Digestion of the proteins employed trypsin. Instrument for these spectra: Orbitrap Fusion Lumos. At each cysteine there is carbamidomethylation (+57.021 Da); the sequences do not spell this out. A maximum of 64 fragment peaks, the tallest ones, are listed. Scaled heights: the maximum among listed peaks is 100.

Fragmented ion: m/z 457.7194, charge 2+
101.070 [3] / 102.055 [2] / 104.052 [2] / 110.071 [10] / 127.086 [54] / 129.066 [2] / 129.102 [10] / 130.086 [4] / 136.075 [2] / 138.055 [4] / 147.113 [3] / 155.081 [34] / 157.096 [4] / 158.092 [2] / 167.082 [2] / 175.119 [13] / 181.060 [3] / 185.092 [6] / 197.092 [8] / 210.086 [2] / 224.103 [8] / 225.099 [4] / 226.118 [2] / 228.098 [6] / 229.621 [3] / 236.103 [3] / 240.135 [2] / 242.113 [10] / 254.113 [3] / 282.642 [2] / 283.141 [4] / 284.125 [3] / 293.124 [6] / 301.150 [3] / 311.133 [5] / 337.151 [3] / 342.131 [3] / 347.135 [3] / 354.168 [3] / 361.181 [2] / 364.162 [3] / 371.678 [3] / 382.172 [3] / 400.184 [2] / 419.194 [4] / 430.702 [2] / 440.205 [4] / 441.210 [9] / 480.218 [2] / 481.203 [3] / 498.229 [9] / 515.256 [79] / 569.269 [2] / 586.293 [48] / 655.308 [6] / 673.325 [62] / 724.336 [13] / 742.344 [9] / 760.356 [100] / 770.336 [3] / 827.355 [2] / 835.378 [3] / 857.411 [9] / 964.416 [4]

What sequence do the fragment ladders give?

Precursor m/z = 457.7194, charge = 2+, neutral mass = 913.424 Da.

Starting from water plus a proton (19.018), the y series reads from the C-terminus:
y1 175.119: +156.101 = R
y? 361.181: +186.062 = a gap (could be W, or A + D, or E + G, in either order)
y? 515.256: +154.075 = a gap (could be G + P, in either order)
y? 586.293: +71.037 = A
y? 673.325: +87.032 = S
y? 760.356: +87.031 = S
y? 857.411: +97.055 = P
Taking the last y ion from MH+ leaves 57.02 = G

b series, N-terminal end first, starting from the mass of a proton (1.007):
b2 155.081: +154.074 = a gap (could be G + P, in either order)
b3 242.113: +87.032 = S
b5 400.184: +158.071 = a gap (could be A + S, or G + T, in either order)

Combined: GPSSA<154.075><186.062>R. These steps give only the mass of each gap.

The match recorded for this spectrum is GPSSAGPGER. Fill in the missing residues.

Gap 154.075 -> GP (154.074)
Gap 186.062 -> GE (186.064)
Total: 913.425 Da calculated, 913.424 Da from the precursor.

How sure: very high, 99%
Fragment annotation:
y1 +R	175.119
y3 +GE	361.181
y5 +GP	515.256
y6 +A	586.293
y7 +S	673.325
y8 +S	760.356
y9 +P	857.411
b2 +GP	155.081
b3 +S	242.113
b5 +SA	400.184
y1-NH3	158.092
y4-NH3	441.210
y5-NH3	498.229
y6-NH3	569.269
y7-H2O	655.308
y8-H2O	742.344
y8-H2O 2+	371.678
b3-H2O	224.103
b4-H2O	311.133
b5-H2O	382.172
a2	127.086
AG-CO internal	101.070
AG internal	129.066
PS-CO internal	157.096
PS-H2O internal	167.082
PS internal	185.092
AGP internal	226.118
AGPG internal	283.141
PGE internal	284.125
imm. E	102.055